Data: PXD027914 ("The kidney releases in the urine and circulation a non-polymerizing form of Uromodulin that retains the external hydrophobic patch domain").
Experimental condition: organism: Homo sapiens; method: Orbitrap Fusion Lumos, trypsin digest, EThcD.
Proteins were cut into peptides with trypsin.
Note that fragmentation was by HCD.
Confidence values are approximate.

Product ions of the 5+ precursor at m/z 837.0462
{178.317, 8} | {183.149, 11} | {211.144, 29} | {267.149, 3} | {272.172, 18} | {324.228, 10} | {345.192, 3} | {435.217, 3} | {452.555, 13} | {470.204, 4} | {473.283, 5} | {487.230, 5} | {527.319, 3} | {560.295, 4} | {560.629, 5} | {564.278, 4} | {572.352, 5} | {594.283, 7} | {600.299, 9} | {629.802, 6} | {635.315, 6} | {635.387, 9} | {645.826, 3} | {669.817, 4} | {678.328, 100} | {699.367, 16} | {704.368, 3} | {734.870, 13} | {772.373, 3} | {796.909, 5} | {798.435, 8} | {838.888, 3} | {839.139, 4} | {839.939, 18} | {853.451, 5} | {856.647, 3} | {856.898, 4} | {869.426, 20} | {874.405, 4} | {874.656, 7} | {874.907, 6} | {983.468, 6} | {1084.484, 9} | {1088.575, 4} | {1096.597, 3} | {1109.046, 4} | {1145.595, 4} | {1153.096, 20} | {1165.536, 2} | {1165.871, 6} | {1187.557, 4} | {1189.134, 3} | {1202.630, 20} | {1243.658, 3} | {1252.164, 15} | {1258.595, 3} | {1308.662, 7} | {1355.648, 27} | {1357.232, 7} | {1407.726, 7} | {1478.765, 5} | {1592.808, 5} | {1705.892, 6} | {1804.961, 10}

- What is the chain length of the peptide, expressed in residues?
  Peptide length = 38 residues.

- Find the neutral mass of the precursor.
  4180.195 Da = 5 × (m/z − 1.00728).

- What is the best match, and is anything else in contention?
  1) IGITLHPYYSYVANIVGDKAEVVPLIPAGFNPHAYEPR (99%)

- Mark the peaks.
  272.172 (y(2)), 564.278 (y(4)), 635.315 (y(5)), 772.373 (y(6)), 869.426 (y(7)), 435.217 (y(7)(2+)), 983.468 (y(8)), 1187.557 (y(10)), 594.283 (y(10)(2+)), 1258.595 (y(11)), 629.802 (y(11)(2+)), 1355.648 (y(12)), 678.328 (y(12)(2+)), 452.555 (y(12)(3+)), 734.870 (y(13)(2+)), 839.939 (y(15)(2+)), 560.295 (y(15)(3+)), 635.387 (b(6)), 1145.595 (b(10)), 1308.662 (b(11)), 1407.726 (b(12)), 704.368 (b(12)(2+)), 1478.765 (b(13)), 1592.808 (b(14)), 796.909 (b(14)(2+)), 1705.892 (b(15)), 853.451 (b(15)(2+)), 1804.961 (b(16)), 1088.575 (b(20)(2+)), 1153.096 (b(21)(2+)), 1202.630 (b(22)(2+)), 1252.164 (b(23)(2+)), 1357.232 (b(25)(2+)), 669.817 (y(12)-17(2+)), 645.826 (b(11)-18(2+)), 1243.658 (b(23)-17(2+)), 183.149 (PL-28 internal), 211.144 (PL internal), 324.228 (PLI internal), 487.230 (PAGFN internal), 560.629 (y(15)(3+) isotope)